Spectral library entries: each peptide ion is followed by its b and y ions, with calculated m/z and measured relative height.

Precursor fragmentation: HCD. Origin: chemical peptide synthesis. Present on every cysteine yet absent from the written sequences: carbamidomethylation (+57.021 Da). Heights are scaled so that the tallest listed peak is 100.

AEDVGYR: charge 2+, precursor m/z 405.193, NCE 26
175.119 6 y1
201.087 32 b2
247.640 1 y4++
305.153 1 y5++
316.114 19 b3
338.182 3 y2
369.674 1 y6++
395.204 37 y3
415.182 1 b4
472.204 1 b5
494.272 32 y4
609.299 100 y5
738.342 11 y6

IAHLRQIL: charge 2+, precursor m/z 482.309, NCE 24
132.102 4 y1
185.128 6 b2
245.186 2 y2
322.187 15 b3
360.219 13 b6++
390.248 100 y6++
416.761 48 b7++
425.767 31 y7++
435.271 3 b4
529.346 9 y4
591.373 2 b5
642.430 20 y5
719.431 9 b6
779.489 18 y6
832.515 3 b7
850.526 5 y7

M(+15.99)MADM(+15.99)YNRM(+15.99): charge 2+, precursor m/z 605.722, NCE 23
166.053 23 y1
279.083 60 b2
322.154 15 y2
350.120 39 b3
431.165 3 y6++
436.197 20 y3
465.147 16 b4
466.684 10 y7++
523.199 15 b8++
532.204 5 y8++
599.261 29 y4
612.183 12 b5
746.296 23 y5
775.246 8 b6
861.323 70 y6
889.289 6 b7
932.360 100 y7
1045.390 14 b8
1063.401 10 y8

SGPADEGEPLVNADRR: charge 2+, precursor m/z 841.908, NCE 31
175.119 32 y1
242.114 9 b3
313.151 4 b4
331.220 46 y2
428.178 5 b5
470.770 26 y8++
557.220 3 b6
563.802 28 y10++
628.323 100 y11++
631.327 3 y5
685.837 4 y12++
721.355 3 y13++
743.284 9 b8
769.882 18 y14++
798.392 8 y15++
940.532 13 y8
953.421 3 b10
1052.490 5 b11
1126.596 6 y10
1255.639 3 y11
1352.596 8 b14
1508.698 7 b15

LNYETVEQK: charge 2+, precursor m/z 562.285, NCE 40
147.113 64 y1
228.134 100 b2
275.171 42 y2
391.198 14 b3
404.214 45 y3
503.282 30 y4
604.330 58 y5
733.373 26 y6
896.436 32 y7
1010.479 14 y8

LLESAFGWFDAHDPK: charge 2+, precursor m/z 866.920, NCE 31
147.113 12 y1
227.175 44 b2
244.166 100 y2
356.218 11 b3
359.193 6 y3
443.250 2 b4
496.251 15 y4
514.287 9 b5
567.289 22 y5
610.280 5 y10++
645.799 2 y11++
682.315 13 y6
689.315 3 y12++
718.377 2 b7
745.341 2 b13++
753.836 6 y13++
810.378 3 y14++
904.456 3 b8
1015.463 15 y8
1072.485 52 y9
1219.553 41 y10
1290.590 13 y11
1377.622 17 y12
1489.675 22 b13
1506.665 9 y13

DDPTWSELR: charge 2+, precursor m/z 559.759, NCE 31
175.119 13 y1
231.061 11 b2
288.203 16 y2
328.114 4 b3
345.682 1 y5++
396.206 1 y6++
417.246 10 y3
429.162 4 b4
444.732 89 y7++
504.278 67 y4
690.357 100 y5
791.405 67 y6
888.457 44 y7

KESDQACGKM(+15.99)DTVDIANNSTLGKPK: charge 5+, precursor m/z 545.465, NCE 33
147.113 17 y1
173.092 2 b3++
215.143 4 y6+++
244.166 87 y2
258.145 6 b2
294.635 14 b5++
330.153 14 b6++
345.177 6 b3
372.261 9 y3
422.748 11 y8++
429.282 39 y4
456.524 14 b12+++
460.204 38 b4
479.769 23 y9++
515.288 80 y10++
542.366 29 y5
571.830 26 y11++
576.245 6 b10++
588.262 41 b5
589.263 10 b16+++
629.344 100 y12++
633.758 22 b11++
643.414 26 y6
659.299 32 b6
678.878 14 y13++
684.282 28 b12++
730.446 15 y7
733.816 6 b13++
791.330 23 b14++
819.330 9 b7
844.489 17 y8
876.352 5 b8
958.532 22 y9
1004.447 8 b9
1029.569 26 y10

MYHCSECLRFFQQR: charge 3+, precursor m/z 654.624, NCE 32
175.119 9 y1
295.111 2 b2
431.236 2 y3
432.170 13 b3
497.783 2 y7++
577.798 7 y8++
578.305 9 y4
592.201 2 b4
642.319 4 y9++
685.835 31 y10++
725.373 5 y5
765.851 100 y11++
834.380 55 y12++
915.912 12 y13++
994.558 1 y7

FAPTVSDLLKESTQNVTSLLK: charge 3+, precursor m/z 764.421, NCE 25
147.113 4 y1
219.113 23 b2
260.197 1 y2
417.213 1 b4
451.769 1 y8++
460.313 1 y4
516.282 3 b5
561.361 5 y5
601.327 1 b11++
660.429 2 y6
674.378 7 y12++
730.920 4 y13++
774.472 8 y7
787.462 6 y14++
844.975 6 y15++
888.491 36 y16++
902.531 4 y8
938.025 21 y17++
988.549 20 y18++
1003.578 3 y9
1037.076 100 y19++
1072.594 4 y20++
1072.604 4 b10
1073.076 5 b20++
1090.610 4 y10
1201.646 1 b11
1219.653 3 y11

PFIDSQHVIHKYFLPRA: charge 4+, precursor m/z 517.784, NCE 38
245.128 52 b2
343.209 35 y3
358.213 7 b3
447.763 12 y7++
456.293 37 y4
473.239 24 b4
516.293 14 y8++
572.835 11 y9++
603.361 80 y5
622.369 12 y10++
690.899 18 y11++
766.425 100 y6
798.444 16 y13++
825.389 9 b7
855.957 17 y14++
894.520 27 y7
1031.578 24 y8
1144.663 26 y9

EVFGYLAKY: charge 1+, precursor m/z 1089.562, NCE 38
182.081 4 y1
229.118 100 b2
310.176 91 y2
376.187 26 b3
381.213 35 y3
433.208 75 b4
494.297 10 y4
596.271 19 b5
709.356 2 b6